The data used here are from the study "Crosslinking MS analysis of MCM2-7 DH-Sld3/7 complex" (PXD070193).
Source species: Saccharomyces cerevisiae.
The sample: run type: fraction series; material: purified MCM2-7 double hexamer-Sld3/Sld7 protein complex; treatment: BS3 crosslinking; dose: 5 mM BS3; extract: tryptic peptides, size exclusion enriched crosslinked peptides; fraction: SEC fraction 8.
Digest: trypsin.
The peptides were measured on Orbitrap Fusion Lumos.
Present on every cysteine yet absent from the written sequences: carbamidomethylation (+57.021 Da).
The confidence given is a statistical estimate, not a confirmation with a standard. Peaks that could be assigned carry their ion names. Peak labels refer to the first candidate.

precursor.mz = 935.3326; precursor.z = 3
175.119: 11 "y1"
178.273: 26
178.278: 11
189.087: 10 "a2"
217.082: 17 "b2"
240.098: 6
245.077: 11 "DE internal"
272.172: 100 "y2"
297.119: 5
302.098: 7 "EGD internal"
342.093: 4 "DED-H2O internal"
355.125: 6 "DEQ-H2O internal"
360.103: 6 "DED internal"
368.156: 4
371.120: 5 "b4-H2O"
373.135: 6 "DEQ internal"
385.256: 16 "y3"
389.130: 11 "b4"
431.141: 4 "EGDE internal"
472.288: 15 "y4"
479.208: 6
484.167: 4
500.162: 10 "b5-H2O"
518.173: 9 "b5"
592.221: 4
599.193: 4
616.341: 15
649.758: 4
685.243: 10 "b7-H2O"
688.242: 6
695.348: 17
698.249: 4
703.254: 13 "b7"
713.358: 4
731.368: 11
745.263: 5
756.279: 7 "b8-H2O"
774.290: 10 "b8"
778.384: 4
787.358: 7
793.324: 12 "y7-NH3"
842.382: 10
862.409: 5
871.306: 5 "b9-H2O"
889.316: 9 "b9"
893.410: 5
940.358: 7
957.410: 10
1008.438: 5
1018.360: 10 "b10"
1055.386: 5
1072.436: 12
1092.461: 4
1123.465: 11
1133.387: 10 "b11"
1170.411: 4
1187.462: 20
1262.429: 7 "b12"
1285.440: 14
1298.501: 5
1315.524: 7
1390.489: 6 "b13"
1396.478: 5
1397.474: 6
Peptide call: SEGDEGQADEDEQQDDDMNGS(ph)SLPR (0.85)
PTMs: phosphorylation on S21 | Molecular formula: C103H159N32O56PS | Error: -9.8 ppm | Intensity explained: 55% | From protein: DNA replication licensing factor MCM6 (MCM6, P53091) | Residues: 206-230 | Species: Saccharomyces cerevisiae | Precursor neutral mass: 2802.976 Da | Residues the ladder does not order: S1-E2, G3-D4, G6-Q7, Q14-S21